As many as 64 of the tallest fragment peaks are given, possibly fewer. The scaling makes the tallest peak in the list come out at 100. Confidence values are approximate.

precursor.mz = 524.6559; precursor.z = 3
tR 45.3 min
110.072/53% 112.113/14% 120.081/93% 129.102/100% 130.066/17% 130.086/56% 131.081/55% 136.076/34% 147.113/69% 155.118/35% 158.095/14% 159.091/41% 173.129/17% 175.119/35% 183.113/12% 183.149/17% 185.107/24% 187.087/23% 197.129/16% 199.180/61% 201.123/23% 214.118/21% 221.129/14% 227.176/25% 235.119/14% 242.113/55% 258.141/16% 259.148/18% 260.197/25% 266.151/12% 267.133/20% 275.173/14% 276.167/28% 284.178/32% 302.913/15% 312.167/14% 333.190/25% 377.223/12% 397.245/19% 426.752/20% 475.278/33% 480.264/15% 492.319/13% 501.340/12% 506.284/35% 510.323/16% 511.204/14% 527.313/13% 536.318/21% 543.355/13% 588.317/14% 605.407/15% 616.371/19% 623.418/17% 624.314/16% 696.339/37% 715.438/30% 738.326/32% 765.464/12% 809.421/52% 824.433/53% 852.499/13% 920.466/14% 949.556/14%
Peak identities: 147.113 [y1 +K]; 260.197 [y2 +L]; 501.340 [y4 +IQ]; 616.371 [y5 +D]; 715.438 [y6 +V]; 852.499 [y7 +H]; 426.752 [y7^2+]; 949.556 [y8 +P]; 475.278 [y8^2+]; 397.245 [b3 +(+26.02)-EKL]; 510.323 [b4 +I]; 623.418 [b5 +L]; 536.318 [b9^2+]; 129.102 [y1-18]; 130.086 [y1-17]; 266.151 [b2-18]; 267.133 [b2-17]; 492.319 [b4-18]; 605.407 [b5-18]; 527.313 [b9-18^2+]; 110.072 [imm H]
Candidate: (+26.02)-EKLILPHVDIQLK (prob. 85%) or another sequence or form (prob. 15%)
Modified residues: an acetaldehyde adduct on the N-terminus; Calculated monoisotopic mass: 1570.9447 Da; Mass error: +0.8 ppm; Intensity explained: 34%; Bond coverage: 9 of 12; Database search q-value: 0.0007

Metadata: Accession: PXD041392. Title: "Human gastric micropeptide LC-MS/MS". The sample is from Homo sapiens. Recorded for this sample: extract: 3-10 kDa ultrafiltration fraction. Digestion enzyme: trypsin. Recorded with HCD fragmentation (instrument: Orbitrap Fusion Lumos).